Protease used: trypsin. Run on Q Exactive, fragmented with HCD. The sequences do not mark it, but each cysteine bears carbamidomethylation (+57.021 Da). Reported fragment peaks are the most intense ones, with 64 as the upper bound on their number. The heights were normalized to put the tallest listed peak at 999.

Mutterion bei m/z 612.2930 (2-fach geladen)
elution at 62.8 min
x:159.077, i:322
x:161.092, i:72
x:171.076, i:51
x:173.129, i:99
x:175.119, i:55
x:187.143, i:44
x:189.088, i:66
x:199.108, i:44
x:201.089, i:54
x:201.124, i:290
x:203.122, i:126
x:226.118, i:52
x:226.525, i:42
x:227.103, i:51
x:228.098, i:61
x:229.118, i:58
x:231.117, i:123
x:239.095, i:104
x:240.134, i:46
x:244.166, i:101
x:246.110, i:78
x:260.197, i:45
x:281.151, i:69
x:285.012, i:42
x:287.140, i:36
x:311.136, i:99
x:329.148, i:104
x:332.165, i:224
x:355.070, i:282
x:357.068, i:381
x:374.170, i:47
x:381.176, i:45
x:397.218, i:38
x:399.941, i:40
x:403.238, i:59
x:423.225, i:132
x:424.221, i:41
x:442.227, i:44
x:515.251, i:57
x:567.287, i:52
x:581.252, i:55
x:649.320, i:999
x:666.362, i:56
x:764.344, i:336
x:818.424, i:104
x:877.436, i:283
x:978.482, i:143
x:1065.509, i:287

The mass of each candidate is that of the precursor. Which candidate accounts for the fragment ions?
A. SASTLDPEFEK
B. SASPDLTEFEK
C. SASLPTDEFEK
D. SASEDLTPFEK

SASTLDPEFEK, choice A.

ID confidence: 99%
Assignments: 159.077 = b2, 161.092 = int ST-CO, 171.076 = int ST-H2O, 189.088 = int ST, 199.108 = int PE-CO, 201.124 = int LD-CO, 227.103 = int PE, 228.098 = b3-H2O, 229.118 = int LD, 246.110 = b3, 329.148 = b4-H2O, 374.170 = y6-NH3(2+), 423.225 = y3, 442.227 = b5-H2O, 649.320 = y5, 764.344 = y6, 877.436 = y7, 978.482 = y8, 1065.509 = y9